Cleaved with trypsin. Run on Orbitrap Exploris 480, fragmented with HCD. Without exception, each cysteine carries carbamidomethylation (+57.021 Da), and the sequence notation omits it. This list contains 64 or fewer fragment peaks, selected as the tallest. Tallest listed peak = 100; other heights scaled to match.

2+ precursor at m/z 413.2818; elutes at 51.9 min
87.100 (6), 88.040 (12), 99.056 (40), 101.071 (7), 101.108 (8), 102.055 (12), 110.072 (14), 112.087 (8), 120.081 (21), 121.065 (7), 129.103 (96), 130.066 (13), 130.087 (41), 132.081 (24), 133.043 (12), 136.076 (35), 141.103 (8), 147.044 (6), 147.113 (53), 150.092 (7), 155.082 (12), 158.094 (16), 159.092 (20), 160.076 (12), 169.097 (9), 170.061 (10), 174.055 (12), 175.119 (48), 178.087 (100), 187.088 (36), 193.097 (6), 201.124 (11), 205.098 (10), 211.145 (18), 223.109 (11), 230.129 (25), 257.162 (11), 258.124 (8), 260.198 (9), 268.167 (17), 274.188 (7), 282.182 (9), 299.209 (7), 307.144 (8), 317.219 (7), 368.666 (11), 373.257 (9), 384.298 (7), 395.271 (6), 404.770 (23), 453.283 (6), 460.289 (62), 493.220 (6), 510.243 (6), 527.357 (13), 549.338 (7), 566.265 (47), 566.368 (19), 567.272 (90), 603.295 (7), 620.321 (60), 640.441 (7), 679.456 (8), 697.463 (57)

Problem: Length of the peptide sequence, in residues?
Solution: It has 8 residues.

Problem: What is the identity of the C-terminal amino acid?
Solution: Lysine, symbol K.

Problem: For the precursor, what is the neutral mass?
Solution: (m/z − 1.00728) × 2 = 824.549 Da.

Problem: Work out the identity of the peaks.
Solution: 147.113 [y1 +K], 260.198 [y2 +I], 317.219 [y3 +G], 527.357 [y5 +IP], 640.441 [y6 +I], 697.463 [y7 +G], 299.209 [b3 +KGI], 566.368 [b6 +IPG], 679.456 [b7 +I], 129.103 [y1-H2O], 130.087 [y1-NH3], 169.097 [b2-NH3], 282.182 [b3-NH3], 395.271 [b4-NH3], 549.338 [b6-NH3], 101.108 [a1], 404.770 [precursor-NH3++], 268.167 [int(IPG)]

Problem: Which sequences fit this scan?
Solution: KGIIPGIK
Conf.: secure

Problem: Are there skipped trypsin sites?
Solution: 1 missed: after K1.

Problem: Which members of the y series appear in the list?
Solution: y1, y2, y3, y5, y6 and y7.